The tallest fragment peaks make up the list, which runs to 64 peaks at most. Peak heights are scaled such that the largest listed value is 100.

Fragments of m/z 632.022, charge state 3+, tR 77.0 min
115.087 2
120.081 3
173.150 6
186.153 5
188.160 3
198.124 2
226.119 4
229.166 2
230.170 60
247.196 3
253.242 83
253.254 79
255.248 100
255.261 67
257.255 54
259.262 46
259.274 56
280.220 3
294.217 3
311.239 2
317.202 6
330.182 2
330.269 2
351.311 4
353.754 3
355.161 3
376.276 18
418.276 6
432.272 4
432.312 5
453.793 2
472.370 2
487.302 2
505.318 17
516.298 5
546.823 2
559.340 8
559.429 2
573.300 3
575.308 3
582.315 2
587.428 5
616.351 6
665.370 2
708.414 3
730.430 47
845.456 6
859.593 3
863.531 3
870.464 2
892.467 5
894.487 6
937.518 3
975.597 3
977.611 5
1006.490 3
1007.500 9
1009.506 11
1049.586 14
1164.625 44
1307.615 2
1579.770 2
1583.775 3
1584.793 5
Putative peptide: (tmt)-K(tmt)FEADDPQEK(tmt) (prob. 99%)
PTMs: a TMT 6/10/11-plex tag on the N-terminus, a TMT 6/10/11-plex tag on K1 and a TMT 6/10/11-plex tag on K10; Molecular formula: C76[13C]12H139N16[15N]3O26; Theoretical neutral mass: 1893.0452 Da; Explained intensity: 28%; Cleavages seen: 6 of 9; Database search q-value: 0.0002; Protein match: J domain-containing protein (MGAL_10B078013, A0A8B6BI81); Observed mass: 1893.044 Da; Residues whose order the peaks leave open: F2-E3, A4-D5, P7-Q8
What each peak is:
120.081 → imm(F)
230.170 → intact tag
294.217 → b1^2
355.161 → int(PQE)
376.276 → y1
432.272 → b3^2
487.302 → y2-H2O
505.318 → y2
516.298 → b5-H2O^2
559.429 → a1
587.428 → b1
616.351 → y3-NH3
730.430 → y4
845.456 → y5
863.531 → b3
1049.586 → b5
1164.625 → b6
1307.615 → y9

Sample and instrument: The specimen is from Mytilus galloprovincialis. Peptides were produced with trypsin as the protease. Tandem mass spectra were obtained on LTQ Orbitrap Elite.